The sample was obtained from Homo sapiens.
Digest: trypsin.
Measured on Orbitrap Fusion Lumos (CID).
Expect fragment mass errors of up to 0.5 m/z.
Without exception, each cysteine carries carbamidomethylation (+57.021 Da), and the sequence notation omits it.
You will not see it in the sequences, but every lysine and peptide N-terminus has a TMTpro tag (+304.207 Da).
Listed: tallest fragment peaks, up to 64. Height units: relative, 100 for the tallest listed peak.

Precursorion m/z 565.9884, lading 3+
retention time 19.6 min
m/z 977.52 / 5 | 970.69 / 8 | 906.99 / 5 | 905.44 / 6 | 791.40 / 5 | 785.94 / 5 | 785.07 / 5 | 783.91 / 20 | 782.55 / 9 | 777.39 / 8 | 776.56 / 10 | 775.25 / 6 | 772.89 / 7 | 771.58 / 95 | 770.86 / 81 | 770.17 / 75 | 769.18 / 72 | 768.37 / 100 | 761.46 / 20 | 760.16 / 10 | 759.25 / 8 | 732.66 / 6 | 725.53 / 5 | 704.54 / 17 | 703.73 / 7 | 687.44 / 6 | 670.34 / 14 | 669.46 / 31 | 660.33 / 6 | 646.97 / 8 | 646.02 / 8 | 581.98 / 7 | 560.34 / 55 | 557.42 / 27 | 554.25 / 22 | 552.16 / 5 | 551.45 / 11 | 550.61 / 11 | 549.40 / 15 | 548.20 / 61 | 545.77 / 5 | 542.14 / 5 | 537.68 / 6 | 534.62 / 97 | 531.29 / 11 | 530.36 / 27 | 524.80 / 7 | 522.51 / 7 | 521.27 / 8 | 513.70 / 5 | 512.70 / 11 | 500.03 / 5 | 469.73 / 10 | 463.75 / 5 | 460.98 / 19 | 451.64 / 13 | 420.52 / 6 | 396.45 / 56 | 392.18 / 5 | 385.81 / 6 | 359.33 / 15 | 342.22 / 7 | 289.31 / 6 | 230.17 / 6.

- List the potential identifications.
  TGPSEEKPSR
Match confidence: 99%

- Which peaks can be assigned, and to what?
  359.33 = y3, 791.40 = y4, 396.45 = y4 2+, 460.98 = y5 2+, 646.02 = y9 2+, 776.56 = b5, 905.44 = b6, 669.46 = b7 2+, 761.46 = b9 2+, 342.22 = y3-NH3